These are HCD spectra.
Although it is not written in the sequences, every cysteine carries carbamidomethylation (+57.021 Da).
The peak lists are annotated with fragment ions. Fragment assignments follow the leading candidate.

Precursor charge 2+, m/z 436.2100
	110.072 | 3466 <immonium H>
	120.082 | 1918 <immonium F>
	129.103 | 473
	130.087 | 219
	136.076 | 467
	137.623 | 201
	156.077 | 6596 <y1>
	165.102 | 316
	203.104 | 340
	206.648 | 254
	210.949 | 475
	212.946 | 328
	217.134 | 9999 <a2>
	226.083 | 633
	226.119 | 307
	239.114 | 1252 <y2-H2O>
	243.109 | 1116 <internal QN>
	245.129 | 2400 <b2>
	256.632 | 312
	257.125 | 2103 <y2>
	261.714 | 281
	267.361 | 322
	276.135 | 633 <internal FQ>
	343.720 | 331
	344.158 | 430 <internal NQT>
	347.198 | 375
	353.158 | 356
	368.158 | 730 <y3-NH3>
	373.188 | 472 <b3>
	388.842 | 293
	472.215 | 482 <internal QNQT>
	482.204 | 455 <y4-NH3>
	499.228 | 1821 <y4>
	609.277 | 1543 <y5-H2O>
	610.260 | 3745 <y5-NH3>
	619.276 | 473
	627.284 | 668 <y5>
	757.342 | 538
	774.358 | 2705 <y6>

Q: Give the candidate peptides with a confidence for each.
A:
1) PFQNQTH	90%